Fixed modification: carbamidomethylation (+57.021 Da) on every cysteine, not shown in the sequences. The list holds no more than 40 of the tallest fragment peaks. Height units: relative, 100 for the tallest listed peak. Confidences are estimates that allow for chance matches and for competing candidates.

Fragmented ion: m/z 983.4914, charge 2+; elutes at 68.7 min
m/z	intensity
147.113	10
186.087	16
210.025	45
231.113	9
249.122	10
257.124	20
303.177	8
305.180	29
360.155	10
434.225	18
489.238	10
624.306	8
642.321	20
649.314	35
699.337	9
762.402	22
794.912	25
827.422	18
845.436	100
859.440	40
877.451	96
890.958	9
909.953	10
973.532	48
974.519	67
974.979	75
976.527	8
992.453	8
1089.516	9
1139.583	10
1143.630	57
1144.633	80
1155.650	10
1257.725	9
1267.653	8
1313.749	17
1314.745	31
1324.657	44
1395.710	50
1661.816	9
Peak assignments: y2 303.177; y4 489.238; y7 877.451; y8 976.527; y9 1139.583; y10 1267.653; y11 1324.657; y12 1395.710; y13 2+ 762.402; y16 2+ 890.958; b2 186.087; b3 257.124; b7 642.321; b8 699.337; b11 1089.516; y7-H2O 859.440; b7-H2O 624.306; precursor-NH3 2+ 974.979
First choice: NAAADKAGQYVPYKGEQR - 0.99
PTMs: none | Formula: C85H132N26O28 | Mass error: -1.1 ppm | Explained intensity: 41% | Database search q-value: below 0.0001 | Protein match: phosphoribosylglycinamide formyltransferase 1 (pvdF, Q9I184) | Position in protein: 14-31 | Taxon: Pseudomonas aeruginosa | Observed mass: 1964.968 Da | Order not fixed by the main ion series: N1-A2, A4-D5, P12-K14, G15-E16, Q17-R18
Apparently also in the isolation window: FTENCGIGIKPVSQEGTK/2 at m/z 982.99, with y1 147.113; b2 249.122; y3 305.180; y4 434.225; y6 649.314; y8 845.436; y9 973.532; b9 992.453; y11 1143.630; y13 1313.749

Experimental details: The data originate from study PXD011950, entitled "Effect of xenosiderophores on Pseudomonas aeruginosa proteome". The sample originates from Pseudomonas aeruginosa PAO1. Experimental condition: strain: PAO1; material: cell lysate; medium: iron-starvation medium. Proteolysis was carried out with trypsin. Acquisition instrument: Q Exactive.